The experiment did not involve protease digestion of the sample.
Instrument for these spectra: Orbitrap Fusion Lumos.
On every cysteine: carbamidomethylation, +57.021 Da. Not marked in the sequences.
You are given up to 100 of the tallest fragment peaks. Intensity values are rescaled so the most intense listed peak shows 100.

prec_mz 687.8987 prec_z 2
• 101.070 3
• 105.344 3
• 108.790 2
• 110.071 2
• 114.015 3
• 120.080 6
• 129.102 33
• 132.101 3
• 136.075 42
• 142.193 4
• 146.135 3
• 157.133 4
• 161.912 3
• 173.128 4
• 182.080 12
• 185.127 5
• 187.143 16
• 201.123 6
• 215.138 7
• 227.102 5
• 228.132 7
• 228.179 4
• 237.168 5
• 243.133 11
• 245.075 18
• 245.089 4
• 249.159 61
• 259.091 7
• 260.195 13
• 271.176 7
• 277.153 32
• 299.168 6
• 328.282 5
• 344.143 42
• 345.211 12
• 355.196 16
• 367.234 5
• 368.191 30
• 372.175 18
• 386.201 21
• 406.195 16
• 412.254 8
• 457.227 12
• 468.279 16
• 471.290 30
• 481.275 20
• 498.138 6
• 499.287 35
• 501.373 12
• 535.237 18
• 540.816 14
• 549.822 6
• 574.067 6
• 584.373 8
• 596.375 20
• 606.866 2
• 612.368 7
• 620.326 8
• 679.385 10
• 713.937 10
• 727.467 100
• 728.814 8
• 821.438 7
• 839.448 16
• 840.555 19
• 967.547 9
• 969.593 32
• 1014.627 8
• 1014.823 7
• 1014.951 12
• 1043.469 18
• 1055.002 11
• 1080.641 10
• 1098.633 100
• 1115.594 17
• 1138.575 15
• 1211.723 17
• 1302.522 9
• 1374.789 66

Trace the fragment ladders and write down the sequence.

Precursor m/z 687.8987 at 2+ works out to 1373.783 Da neutral mass.

y series read C-terminus first; origin at water plus a proton (19.018):
y1 132.101: +113.083 = L/I
y2 260.195: +128.094 = K
y4 501.373: +241.178 = a gap (could be K + L/I, in either order)
y6 727.467: +226.094 = a gap (could be E + P, in either order)
y7 840.555: +113.088 = L/I
y8 969.593: +129.038 = E
y9 1098.633: +129.040 = E
y10 1211.723: +113.090 = L/I
The last y ion falls 163.07 short of MH+, which corresponds to Y

b series, N-terminal end first, starting from the mass of a proton (1.007):
b2 277.153: +276.146 = a gap (could be L/I + Y, in either order)
b3 406.195: +129.042 = E
b4 535.237: +129.042 = E
b? 1115.594: +580.357 = a gap, not read here
Spacing between the final b ion and MH+ minus water: 241.19 = a gap (could be K + L/I, in either order)

Combined: YLEEL<gap 226.094><gap 241.178>KL. These steps give only the mass of each gap. L = Leu or Ile.

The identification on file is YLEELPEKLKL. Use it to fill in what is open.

226.094 = PE (calculated 226.095)
241.178 = KL (calculated 241.179)
Its calculated mass is 1373.781 Da, and the precursor gives 1373.783.

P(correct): 0.99
Marked peaks:
y6	727.467
y9	1098.633
p	1374.789
a2	249.159
Y immonium	136.075
b2	277.153
y8	969.593
int(PEKLK)	596.375
y7	840.555
int(LEE)	372.175
b4	535.237
y10	1211.723
b9	1115.594
int(LPEK)	468.279
int(PEK)	355.196
b3	406.195
y9-H2O++	540.816
y2	260.195
y4	501.373
int(LE)	243.133
p-NH3++	679.385
int(EE)	259.091
int(LE-CO)	215.138
y9++	549.822
int(PE)	227.102
y1	132.101